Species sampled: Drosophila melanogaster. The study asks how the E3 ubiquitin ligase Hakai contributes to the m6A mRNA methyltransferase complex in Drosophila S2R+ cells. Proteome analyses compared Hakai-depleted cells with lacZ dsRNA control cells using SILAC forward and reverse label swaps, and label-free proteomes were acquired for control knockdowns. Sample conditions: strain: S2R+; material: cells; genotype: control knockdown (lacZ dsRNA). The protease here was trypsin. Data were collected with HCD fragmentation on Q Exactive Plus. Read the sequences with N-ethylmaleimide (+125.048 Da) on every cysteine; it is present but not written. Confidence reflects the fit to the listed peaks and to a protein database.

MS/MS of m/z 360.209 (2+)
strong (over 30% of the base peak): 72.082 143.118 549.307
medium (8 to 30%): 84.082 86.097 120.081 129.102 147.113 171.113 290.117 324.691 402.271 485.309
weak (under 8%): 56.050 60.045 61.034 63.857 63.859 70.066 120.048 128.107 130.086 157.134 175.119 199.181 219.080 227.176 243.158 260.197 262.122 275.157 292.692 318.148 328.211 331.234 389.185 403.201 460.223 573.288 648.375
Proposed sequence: AVM(ox)AAIK 99%
Elemental formula: C31H58N8O9S
Calculated monoisotopic mass: 718.4047 Da
Matched intensity: 88%
Cleavages seen: 6 of 6
Source protein: Isoleucine--tRNA ligase, cytoplasmic (IleRS, Q8MSW0)
Protein positions: 925-931
Species: Drosophila melanogaster
Precursor neutral mass: 718.403 Da
What each peak is: 143.118 -> a(2); 549.307 -> y(5); 72.082 -> imm. V; 171.113 -> b(2); 485.309 -> y(5)-CH4SO; 147.113 -> y(1); 324.691 -> y(6)²⁺; 86.097 -> imm. L/I; 402.271 -> y(4); 129.102 -> y(1)-H2O; 290.117 -> int M(ox)AA; 84.082 -> imm. K-NH3; 328.211 -> precursor-CH4SO²⁺; 130.086 -> y(1)-NH3; 243.158 -> y(5)-CH4SO²⁺; 260.197 -> y(2); 219.080 -> int M(ox)A; 403.201 -> int M(ox)AAI; 331.234 -> y(3); 648.375 -> y(6); 318.148 -> b(3); 275.157 -> y(5)²⁺; 292.692 -> y(6)-CH4SO²⁺; 389.185 -> b(4); 460.223 -> b(5)